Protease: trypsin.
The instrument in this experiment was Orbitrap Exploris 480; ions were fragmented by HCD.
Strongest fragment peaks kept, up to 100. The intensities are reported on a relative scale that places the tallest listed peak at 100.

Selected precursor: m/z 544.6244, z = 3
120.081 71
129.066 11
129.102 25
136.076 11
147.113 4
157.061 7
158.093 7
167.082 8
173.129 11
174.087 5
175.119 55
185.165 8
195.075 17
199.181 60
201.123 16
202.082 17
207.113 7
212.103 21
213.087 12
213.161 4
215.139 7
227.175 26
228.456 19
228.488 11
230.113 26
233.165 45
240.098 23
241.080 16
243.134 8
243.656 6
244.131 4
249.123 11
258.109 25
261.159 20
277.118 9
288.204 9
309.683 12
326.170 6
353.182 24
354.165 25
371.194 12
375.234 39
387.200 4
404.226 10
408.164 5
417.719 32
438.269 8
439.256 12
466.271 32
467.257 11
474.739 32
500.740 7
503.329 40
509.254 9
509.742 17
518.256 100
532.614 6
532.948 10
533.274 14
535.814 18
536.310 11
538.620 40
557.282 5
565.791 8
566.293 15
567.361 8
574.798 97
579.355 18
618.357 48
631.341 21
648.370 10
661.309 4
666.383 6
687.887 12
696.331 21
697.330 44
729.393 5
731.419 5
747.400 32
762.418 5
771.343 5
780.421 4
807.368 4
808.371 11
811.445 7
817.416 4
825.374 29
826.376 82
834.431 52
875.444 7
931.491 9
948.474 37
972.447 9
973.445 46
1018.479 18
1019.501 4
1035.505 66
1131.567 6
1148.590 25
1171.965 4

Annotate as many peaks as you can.
| m/z | ion |
|---|---|
| 175.119 | y1+ +R |
| 288.204 | y2+ +I |
| 375.234 | y3+ +S |
| 503.329 | y4+ +K |
| 618.357 | y5+ +D |
| 309.683 | y5++ |
| 747.400 | y6+ +E |
| 834.431 | y7+ +S |
| 417.719 | y7++ |
| 948.474 | y8+ +N |
| 474.739 | y8++ |
| 1035.505 | y9+ +S |
| 518.256 | y9++ |
| 1148.590 | y10+ +L |
| 574.798 | y10++ |
| 631.341 | y11++ +I |
| 687.887 | y12++ +L |
| 258.109 | b2+ +QE |
| 371.194 | b3+ +L |
| 158.093 | y1-NH3+ |
| 243.656 | y4-NH3++ |
| 729.393 | y6-H2O+ |
| 1018.479 | y9-NH3+ |
| 509.254 | y9-H2O++ |
| 509.742 | y9-NH3++ |
| 1131.567 | y10-NH3+ |
| 565.791 | y10-H2O++ |
| 240.098 | b2-H2O+ |
| 241.080 | b2-NH3+ |
| 353.182 | b3-H2O+ |
| 354.165 | b3-NH3+ |
| 579.355 | b5-H2O+ |
| 666.383 | b6-H2O+ |
| 780.421 | b7-H2O+ |
| 230.113 | a2+ |
| 538.620 | parent-H2O+++ |
| 173.129 | int LS-CO |
| 174.087 | int SN-CO |
| 199.181 | int LI-CO |
| 201.123 | int LS |
| 202.082 | int SN |
| 215.139 | int EL-CO |
| 227.175 | int LI |
| 243.134 | int EL |
| 244.131 | int DK |

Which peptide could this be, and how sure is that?
QELILSNSEDKSIR
Confidence in the match: 0.99
Likely co-fragmented peptide: IFEYETQR, 2+, precursor 543.27. Ions: b2+ 261.159, y3+ 404.226, y5+ 696.331, y6+ 825.374, y7+ 972.447